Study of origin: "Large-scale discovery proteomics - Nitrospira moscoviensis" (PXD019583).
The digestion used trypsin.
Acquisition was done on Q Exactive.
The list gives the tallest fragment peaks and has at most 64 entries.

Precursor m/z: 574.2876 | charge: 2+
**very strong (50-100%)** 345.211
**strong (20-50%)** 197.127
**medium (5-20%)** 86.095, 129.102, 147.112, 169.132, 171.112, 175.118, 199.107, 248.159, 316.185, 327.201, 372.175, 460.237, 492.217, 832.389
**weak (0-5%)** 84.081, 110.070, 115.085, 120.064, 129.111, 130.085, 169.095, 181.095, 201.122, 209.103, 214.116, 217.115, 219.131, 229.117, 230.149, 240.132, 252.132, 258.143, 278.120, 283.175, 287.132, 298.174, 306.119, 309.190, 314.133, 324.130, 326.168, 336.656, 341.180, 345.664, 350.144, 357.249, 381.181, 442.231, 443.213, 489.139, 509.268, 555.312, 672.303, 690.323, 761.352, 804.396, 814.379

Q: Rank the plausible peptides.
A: HADPAPTAAPVT (very high, 99%)

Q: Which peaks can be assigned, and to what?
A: y1+ +T = 120.064; y2+ +V = 219.131; y3+ +P = 316.185; b2+ +HA = 209.103; b3+ +D = 324.130; b5+ +PA = 492.217; b7+ +PT = 690.323; b7++ = 345.664; b8+ +A = 761.352; b8++ = 381.181; b9+ +A = 832.389; y2-H2O+ = 201.122; y3-H2O+ = 298.174; b3-H2O+ = 306.119; b7-H2O+ = 672.303; b7-H2O++ = 336.656; b8-H2O++ = 372.175; b9-H2O+ = 814.379; a9+ = 804.396; internal-AAP = 240.132; internal-APTA = 341.180; internal-PAPTAA = 509.268; Imm-H = 110.070